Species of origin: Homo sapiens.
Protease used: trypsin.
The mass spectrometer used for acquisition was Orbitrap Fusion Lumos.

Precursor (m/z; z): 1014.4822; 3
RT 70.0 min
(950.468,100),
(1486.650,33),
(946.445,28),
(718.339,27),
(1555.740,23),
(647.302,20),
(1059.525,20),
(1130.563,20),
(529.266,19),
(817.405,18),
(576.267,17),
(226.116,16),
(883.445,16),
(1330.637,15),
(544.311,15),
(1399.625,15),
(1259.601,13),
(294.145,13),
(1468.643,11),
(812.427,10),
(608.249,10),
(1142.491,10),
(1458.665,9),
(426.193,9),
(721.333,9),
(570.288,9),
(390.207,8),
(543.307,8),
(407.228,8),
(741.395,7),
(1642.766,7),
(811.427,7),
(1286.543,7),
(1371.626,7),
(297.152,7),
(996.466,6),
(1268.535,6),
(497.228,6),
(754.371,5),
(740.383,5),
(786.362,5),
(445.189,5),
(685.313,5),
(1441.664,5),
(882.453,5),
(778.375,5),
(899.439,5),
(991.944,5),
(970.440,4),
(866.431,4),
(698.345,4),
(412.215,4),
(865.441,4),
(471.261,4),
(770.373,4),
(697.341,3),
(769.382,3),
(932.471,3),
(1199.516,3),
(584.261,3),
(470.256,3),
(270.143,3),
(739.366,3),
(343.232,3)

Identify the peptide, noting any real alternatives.
RVSGEPQQ(+0.98)SGDGSLSPQAEAIEVAAGESAGR (strong) / RVSGEPQ(+0.98)QSGDGSLSPQAEAIEVAAGESAGR (very weak)
The peaks do not settle the modification site.

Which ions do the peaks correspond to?
226.116 (int. PQ), 297.152 (int. PQA), 390.207 (y4), 426.193 (int. PQAE), 497.228 (int. PQAEA), 529.266 (b5), 576.267 (y6), 647.302 (y7), 718.339 (y8), 721.333 (y15-NH3++), 754.371 (b7), 769.382 (y16-H2O++), 778.375 (y16++), 817.405 (y9), 946.445 (y10), 950.468 (y20++), 970.440 (b9), 991.944 (b20++), 1059.525 (y11), 1130.563 (y12), 1142.491 (b11), 1199.516 (b12), 1259.601 (y13), 1268.535 (b13-H2O), 1286.543 (b13), 1330.637 (y14), 1371.626 (a14), 1399.625 (b14), 1441.664 (y15-NH3), 1458.665 (a15), 1468.643 (b15-H2O), 1486.650 (b15), 1555.740 (y16), 1642.766 (y17)

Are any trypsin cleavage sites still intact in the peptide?
Missed sites: 1, after R1.